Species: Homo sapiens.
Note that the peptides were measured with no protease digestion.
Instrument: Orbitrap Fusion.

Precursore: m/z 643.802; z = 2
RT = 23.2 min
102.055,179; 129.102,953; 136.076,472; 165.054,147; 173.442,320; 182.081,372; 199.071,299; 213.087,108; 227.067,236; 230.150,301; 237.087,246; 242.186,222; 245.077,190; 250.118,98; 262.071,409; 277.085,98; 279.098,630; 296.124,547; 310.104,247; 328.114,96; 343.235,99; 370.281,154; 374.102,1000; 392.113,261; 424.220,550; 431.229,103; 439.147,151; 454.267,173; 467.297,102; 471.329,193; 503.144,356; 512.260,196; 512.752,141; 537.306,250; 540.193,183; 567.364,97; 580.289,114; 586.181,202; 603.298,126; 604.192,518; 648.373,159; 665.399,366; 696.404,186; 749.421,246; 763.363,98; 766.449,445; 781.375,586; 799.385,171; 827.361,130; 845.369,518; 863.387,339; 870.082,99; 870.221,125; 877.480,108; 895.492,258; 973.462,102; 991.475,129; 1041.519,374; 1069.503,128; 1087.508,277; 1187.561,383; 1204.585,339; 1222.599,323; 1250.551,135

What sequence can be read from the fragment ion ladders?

At charge 2+, a precursor m/z of 643.802 gives a neutral mass of 1285.589 Da.

Start at 19.018 (water plus a proton) and follow the y series from the C-terminus:
y1 182.081: +163.063 = Y
y2 296.124: +114.043 = N
y3 424.220: +128.096 = K
y4 537.306: +113.086 = L/I
y5 665.399: +128.093 = K
y6 766.449: +101.050 = T
y7 895.492: +129.043 = E
MH+ - last y ion: 391.10 = a gap of unknown composition

Take a proton (1.007) as the start and read the b series from the N-terminus:
b2 245.077: +244.070 = possibly D + E, or M(+15.99) + P (order not shown)
b3 392.113: +147.036 = M(+15.99)
b(n) 863.387: +471.274 = a gap of unknown composition
b(n) 991.475: +128.088 = K
How far from the last b ion to MH+ minus water? 277.11 = possibly N + Y (order not shown)

Sequence with mass gaps: [gap 244.070]M(ox)ETKLKNY. L is written for L/I.

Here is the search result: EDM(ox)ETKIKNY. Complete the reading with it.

244.070 = ED (calculated 244.070)
Calculated mass 1285.586 Da; observed 1285.589 Da.

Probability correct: 99%
Peaks accounted for:
ion	m/z
b3-H2O	374.102
y2-NH3	279.098
y3	424.220
y2	296.124
b5-H2O	604.192
b7-H2O	845.369
Imm-Y	136.076
y6	766.449
b9-CH4SO	1041.519
y1	182.081
y5	665.399
b4-H2O	503.144
b7	863.387
TK internal	230.150
b9-H2O	1087.508
b3	392.113
y7	895.492
y4	537.306
y6-NH3	749.421
b2-H2O	227.067
KI internal	242.186
TKIK internal	471.329
b2	245.077
a1	102.055
b7-CH4SO	799.385
y5-NH3	648.373
KIK internal	370.281
y8-H2O 2+	512.752
b8	991.475
y7-H2O	877.480
b8-H2O	973.462
TKI internal	343.235
M(ox)E internal	277.085
b3-CH4SO	328.114